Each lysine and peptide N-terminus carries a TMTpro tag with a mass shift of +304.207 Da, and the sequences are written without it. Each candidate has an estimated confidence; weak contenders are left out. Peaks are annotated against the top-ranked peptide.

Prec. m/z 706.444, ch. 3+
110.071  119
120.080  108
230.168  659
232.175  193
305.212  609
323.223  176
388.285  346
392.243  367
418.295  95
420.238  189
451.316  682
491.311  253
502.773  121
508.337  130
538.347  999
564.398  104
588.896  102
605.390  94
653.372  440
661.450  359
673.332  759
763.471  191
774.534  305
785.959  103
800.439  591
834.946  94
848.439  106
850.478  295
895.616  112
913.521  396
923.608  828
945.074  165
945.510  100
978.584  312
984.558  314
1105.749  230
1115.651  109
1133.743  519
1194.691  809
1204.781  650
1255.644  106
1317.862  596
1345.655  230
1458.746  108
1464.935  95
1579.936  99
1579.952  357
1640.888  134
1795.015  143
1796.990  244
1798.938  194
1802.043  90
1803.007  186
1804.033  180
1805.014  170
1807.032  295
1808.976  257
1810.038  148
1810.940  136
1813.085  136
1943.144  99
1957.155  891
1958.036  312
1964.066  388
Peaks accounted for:
* 538.347 = y2
* 923.608 = b3
* 1194.691 = y8
* 451.316 = y1
* 1204.781 = b6
* 305.212 = cleaved tag
* 1317.862 = b7
* 800.439 = y4
* 1133.743 = b5
* 653.372 = y3
* 913.521 = y5
* 392.243 = b1
* 1579.952 = b9
* 984.558 = y6
* 491.311 = b2
* 1105.749 = a5
* 895.616 = a3
* 120.080 = imm F
* 1464.935 = b8
Proposed peptide: SVKPLALFDSK - 0.99
Modifications: only the fixed ones
Elemental formula: C80[13C]21H168N16[15N]6O25
Backbone bonds with an ion: 9 of 10
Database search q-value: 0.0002
Species: Mus musculus
Measured neutral mass: 2116.310 Da
Residues whose order the peaks leave open: P4-L5

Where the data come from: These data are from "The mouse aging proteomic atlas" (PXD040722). In terms of species, the sample is from Mus musculus. The sample: strain: C57BL/6J; genotype: wild type; mixed in run: ages 6, 15, 24 and 30 months. Digest: trypsin. The spectra were recorded on Orbitrap Fusion Lumos.